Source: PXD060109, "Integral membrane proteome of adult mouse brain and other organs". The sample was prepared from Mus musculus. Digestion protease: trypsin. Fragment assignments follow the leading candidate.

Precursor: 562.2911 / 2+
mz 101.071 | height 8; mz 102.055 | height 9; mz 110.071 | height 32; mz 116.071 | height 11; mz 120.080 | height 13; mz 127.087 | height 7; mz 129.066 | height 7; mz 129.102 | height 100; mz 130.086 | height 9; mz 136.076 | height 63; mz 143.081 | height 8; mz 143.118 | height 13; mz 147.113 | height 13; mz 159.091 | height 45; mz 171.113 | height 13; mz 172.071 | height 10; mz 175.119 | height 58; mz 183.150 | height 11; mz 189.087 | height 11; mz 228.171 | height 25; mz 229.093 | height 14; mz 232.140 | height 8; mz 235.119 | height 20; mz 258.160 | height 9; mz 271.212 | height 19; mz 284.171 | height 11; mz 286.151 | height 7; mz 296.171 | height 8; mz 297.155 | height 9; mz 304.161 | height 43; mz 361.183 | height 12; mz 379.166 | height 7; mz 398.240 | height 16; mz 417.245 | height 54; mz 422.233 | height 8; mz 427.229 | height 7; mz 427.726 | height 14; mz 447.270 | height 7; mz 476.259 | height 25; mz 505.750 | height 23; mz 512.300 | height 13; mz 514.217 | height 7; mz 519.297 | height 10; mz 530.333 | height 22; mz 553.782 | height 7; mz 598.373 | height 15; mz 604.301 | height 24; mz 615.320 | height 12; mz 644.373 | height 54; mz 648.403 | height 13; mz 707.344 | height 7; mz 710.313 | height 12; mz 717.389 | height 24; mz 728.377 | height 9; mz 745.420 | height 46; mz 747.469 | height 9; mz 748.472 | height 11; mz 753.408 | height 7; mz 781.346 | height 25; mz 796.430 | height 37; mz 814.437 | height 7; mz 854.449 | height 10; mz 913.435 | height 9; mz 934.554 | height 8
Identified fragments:
- y1 +R, 175.119
- y2 +E, 304.161
- y3 +I, 417.245
- y4 +I, 530.333
- y5 +N, 644.373
- y6 +T, 745.420
- b2 +KV, 228.171
- b3 +C[Trioxidation], 379.166
- b6 +TNI, 707.344
- y2-H2O, 286.151
- p-NH3++, 553.782
- Imm-E, 102.055
Best candidate: KVC[Trioxidation]TNIIER
Certainty: 90%
Matched intensity: 29% | Bonds covered: 7 of 8 | Taxon: Mus musculus | Order not fixed by the main ion series: K1-V2